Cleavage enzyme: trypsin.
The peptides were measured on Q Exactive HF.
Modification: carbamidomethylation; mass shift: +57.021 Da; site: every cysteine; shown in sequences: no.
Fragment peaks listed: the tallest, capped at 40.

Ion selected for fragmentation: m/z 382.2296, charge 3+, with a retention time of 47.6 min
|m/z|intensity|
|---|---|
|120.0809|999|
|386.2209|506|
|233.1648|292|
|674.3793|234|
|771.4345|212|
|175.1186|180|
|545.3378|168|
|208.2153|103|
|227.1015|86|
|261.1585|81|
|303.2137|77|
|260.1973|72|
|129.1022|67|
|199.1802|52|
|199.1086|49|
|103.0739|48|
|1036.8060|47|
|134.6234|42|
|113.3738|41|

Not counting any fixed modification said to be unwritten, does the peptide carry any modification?
None.

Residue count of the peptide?
A total of 9 residues.

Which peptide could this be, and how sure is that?
FLLPELEKR - 99%

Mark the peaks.
175.1186 -> y1; 303.2137 -> y2; 545.3378 -> y4; 674.3793 -> y5; 771.4345 -> y6; 386.2209 -> y6²⁺; 261.1585 -> b2; 233.1648 -> a2; 199.1086 -> internal-PE-CO; 227.1015 -> internal-PE; 120.0809 -> imm F

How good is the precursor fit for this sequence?
Calculated m/z 382.2290 implies an error of +1.5 ppm.

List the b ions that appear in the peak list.
b2.

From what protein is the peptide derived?
FYVE, RhoGEF and PH domain-containing protein 1 (FGD1, P98174), residues 435 to 443 (not unique: other genes encoding it, 1).